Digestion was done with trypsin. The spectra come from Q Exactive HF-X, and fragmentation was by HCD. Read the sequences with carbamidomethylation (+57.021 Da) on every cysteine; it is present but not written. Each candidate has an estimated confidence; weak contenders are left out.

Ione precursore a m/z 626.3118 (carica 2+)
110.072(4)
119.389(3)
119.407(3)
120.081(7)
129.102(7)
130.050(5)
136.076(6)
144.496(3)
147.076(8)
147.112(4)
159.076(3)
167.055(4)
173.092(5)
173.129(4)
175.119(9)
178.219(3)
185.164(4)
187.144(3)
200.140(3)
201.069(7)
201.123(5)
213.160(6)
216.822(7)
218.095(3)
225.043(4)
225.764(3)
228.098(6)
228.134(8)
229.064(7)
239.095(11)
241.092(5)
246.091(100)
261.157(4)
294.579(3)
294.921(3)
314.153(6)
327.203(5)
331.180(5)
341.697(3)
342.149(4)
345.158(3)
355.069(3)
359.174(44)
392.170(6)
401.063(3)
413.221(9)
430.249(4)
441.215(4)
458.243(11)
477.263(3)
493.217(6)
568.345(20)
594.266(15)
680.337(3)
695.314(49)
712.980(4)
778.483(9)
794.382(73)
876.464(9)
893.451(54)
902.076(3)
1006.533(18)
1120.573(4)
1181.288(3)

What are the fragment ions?
mz,ion
175.119,y1
392.170,y3
493.217,y4
594.266,y5
695.314,y6
794.382,y7
893.451,y8
1006.533,y9
1120.573,y10
246.091,b2
359.174,b3
458.243,b4
229.064,b2-NH3
342.149,b3-NH3
441.215,b4-NH3
218.095,a2
331.180,a3
430.249,a4
159.076,int(TG)
173.129,int(VT-CO)
185.164,int(IV-CO)
200.140,int(NI-CO)
201.123,int(VT)
213.160,int(IV)
228.134,int(NI)
327.203,int(NIV)

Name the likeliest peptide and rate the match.
MNIVVTTTGCR
Probability: 99%

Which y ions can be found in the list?
y1, y3, y4, y5, y6, y7, y8, y9 and y10.